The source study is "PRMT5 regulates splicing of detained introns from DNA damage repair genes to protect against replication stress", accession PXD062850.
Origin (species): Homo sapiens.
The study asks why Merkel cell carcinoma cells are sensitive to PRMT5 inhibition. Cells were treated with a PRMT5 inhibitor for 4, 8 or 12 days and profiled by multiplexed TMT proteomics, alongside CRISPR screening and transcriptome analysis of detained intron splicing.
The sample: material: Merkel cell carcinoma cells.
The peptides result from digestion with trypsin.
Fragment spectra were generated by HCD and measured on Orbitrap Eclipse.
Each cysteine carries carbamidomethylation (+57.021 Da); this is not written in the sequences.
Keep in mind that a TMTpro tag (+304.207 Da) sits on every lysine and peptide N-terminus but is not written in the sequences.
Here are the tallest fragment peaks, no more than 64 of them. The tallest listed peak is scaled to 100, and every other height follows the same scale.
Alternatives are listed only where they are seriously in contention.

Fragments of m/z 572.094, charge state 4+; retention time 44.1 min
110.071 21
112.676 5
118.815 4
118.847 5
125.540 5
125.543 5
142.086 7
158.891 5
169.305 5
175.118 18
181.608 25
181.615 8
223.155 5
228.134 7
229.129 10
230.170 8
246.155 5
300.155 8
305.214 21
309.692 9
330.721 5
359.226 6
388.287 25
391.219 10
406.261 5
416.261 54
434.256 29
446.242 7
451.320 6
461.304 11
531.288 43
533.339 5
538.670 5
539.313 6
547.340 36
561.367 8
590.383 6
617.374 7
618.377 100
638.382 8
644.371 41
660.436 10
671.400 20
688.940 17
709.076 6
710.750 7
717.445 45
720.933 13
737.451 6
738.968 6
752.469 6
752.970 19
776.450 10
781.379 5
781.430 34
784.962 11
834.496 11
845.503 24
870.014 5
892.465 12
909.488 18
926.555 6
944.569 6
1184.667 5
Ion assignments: {"175.12": "y1", "246.16": "y2", "416.26": "y4", "531.29": "y5", "644.37": "y6", "781.43": "y7", "391.22": "y7++", "909.49": "y8", "671.40": "y9++", "720.93": "y10++", "784.96": "y11++", "834.50": "y12++", "870.01": "y13++", "926.56": "y14++", "434.26": "b1", "547.34": "b2", "618.38": "b3", "717.45": "b4", "845.50": "b5", "944.57": "b6", "688.94": "b7++", "752.97": "b8++", "229.13": "y2-NH3", "892.47": "y8-NH3", "446.24": "y8-H2O++", "776.45": "y11-NH3++", "406.26": "a1", "590.38": "a3", "228.13": "int VQ", "300.16": "int IDA", "561.37": "int KQ", "660.44": "int QVK", "110.07": "imm(H)", "305.21": "tag ion"}
Ranked matches:
* ELAVQVKQHIDAVAR | firm
PTMs: only the fixed ones
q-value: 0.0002